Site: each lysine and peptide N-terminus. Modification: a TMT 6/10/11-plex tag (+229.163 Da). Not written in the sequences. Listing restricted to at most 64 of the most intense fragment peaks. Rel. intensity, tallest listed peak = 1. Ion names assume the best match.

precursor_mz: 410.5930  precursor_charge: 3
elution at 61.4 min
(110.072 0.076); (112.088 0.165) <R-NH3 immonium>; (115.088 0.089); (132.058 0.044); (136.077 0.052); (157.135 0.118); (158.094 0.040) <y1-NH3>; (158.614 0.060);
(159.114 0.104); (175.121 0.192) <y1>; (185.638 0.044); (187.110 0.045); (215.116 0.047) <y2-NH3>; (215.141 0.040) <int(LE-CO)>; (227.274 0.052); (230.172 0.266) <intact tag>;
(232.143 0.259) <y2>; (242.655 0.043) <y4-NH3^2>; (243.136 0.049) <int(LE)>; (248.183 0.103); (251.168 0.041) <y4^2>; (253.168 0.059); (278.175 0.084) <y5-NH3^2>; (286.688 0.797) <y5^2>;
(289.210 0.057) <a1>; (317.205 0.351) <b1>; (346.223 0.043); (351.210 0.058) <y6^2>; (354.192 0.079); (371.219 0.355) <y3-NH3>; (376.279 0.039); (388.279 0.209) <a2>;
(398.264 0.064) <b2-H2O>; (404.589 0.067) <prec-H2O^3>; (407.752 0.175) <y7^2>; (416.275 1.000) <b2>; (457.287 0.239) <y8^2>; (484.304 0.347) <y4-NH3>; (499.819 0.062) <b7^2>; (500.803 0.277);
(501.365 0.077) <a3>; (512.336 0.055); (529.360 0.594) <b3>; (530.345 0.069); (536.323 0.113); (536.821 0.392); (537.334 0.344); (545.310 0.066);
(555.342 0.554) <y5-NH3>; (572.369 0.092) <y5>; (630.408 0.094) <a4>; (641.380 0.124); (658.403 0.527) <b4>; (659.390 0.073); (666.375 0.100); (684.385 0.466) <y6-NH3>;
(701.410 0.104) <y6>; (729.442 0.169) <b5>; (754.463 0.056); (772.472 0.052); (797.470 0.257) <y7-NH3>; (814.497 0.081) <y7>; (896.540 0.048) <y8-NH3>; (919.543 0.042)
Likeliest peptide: SVLEAIRGR
Confidence in the match: 0.99
PTMs: only the fixed ones | Elemental formula: C50[13C]4H97N16[15N]O15 | Backbone bonds with an ion: 7 of 8 | Source protein: Serine/threonine-protein phosphatase 6 regulatory subunit 3 (PPP6R3, Q5H9R7) | Precursor neutral mass: 1228.757 Da | Residues whose order the peaks leave open: I6-R7

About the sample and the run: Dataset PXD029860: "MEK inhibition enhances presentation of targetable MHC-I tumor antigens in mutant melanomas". This sample is of Homo sapiens origin. Recorded for this sample: strain: SK-MEL-28; material: melanoma cells. The enzyme used for digestion was trypsin. Tandem mass spectra were obtained on Orbitrap Exploris 480 by means of HCD fragmentation.